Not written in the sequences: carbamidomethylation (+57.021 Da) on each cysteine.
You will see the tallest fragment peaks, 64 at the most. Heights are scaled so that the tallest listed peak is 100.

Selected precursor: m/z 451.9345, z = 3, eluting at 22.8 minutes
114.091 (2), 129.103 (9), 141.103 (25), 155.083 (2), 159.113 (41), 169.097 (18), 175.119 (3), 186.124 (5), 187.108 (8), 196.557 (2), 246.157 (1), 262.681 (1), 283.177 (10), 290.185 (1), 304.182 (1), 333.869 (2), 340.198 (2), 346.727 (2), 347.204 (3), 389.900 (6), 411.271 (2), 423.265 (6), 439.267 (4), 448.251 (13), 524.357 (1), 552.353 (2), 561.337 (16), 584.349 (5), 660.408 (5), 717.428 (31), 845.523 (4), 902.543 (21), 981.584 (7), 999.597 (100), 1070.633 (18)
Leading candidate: SVPAPGKGVLTTAR
Confidence: 0.99
Mods: none; Monoisotopic mass: 1352.7776 Da; Precursor error: +3.0 ppm; Intensity explained: 87%; Bond coverage: 12 of 13; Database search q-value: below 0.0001; Observed mass: 1352.782 Da; Stretches of unproven order: S1-V2
Labelled peaks: 999.597: y10; 159.113: a2; 717.428: y7; 902.543: y9; 169.097: b2-H2O; 1070.633: y11; 561.337: y5; 448.251: y4; 283.177: int. PGK; 187.108: b2; 981.584: y10-H2O; 423.265: y8++; 389.900: y12+++; 584.349: y12++; 660.408: y6; 186.124: int. GK; 845.523: y8; 439.267: int. PGKGV; 347.204: y3; 175.119: y1; 552.353: int. PGKGVL; 155.083: int. PG; 340.198: int. PGKG; 246.157: y2

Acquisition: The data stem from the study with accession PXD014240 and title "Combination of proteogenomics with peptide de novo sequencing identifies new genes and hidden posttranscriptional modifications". In terms of species, the sample is from Sordaria macrospora. Experimental condition: strain: R19027 (wild type); genotype: wild type; genome: PRJNA391581; material: mycelium; time: 7 days; medium: BMM liquid medium; method: trypsin digestion, pH 8. Digested with trypsin.